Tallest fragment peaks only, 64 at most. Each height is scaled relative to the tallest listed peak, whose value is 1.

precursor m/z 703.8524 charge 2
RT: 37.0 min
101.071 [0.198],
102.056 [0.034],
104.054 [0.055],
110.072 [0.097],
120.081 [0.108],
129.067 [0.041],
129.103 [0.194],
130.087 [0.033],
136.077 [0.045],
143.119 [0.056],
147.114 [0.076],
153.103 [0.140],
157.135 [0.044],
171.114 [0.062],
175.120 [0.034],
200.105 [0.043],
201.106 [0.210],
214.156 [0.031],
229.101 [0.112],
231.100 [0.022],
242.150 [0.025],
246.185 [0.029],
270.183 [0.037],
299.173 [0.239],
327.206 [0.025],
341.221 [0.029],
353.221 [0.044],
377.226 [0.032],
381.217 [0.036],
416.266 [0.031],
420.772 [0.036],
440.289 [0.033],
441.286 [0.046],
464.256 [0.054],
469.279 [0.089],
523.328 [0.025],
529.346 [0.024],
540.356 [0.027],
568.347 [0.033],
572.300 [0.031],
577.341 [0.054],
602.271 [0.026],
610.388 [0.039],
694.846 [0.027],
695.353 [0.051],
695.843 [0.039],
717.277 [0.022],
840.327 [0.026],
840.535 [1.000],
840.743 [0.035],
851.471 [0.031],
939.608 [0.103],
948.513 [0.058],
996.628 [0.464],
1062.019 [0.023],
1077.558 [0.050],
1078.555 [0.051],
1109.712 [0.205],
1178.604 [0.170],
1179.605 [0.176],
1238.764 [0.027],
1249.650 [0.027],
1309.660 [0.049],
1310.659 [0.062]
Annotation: y(1) 147.114; y(2) 246.185; y(3) 377.226; y(4) 464.256; y(5) 577.341; y(8) 948.513; y(9) 1077.558; y(10) 1178.604; y(11) 1309.660; b(2) 229.101; b(6) 717.277; y(1)-H2O 129.103; y(1)-NH3 130.087; a(2) 201.106; precursor-H2O(2+) 694.846; immonium E 102.056; immonium M 104.054; y(9) isotope 1078.555; y(10) isotope 1179.605; y(11) isotope 1310.659
Rank 1: PMTEEEILSMVK
Probability correct: 0.99
Alternatives: -
Modifications: none | Formula: C60H103N13O21S2 | Monoisotopic mass: 1405.6833 Da | Precursor error: +4.9 ppm | Explained intensity: 29% | Bond coverage: 10 of 11 | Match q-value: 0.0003 | Residues whose order the peaks leave open: none

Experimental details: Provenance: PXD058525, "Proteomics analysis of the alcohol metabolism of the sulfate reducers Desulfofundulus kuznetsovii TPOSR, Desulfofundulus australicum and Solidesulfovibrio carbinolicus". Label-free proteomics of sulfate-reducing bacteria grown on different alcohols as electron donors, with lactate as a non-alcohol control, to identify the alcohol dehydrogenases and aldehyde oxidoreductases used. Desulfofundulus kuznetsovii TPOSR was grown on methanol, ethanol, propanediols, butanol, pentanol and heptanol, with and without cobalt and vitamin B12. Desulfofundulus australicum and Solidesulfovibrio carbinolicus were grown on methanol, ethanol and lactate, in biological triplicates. The peptides result from digestion with trypsin. The instrument was Orbitrap Exploris 480, and the fragmentation method was HCD.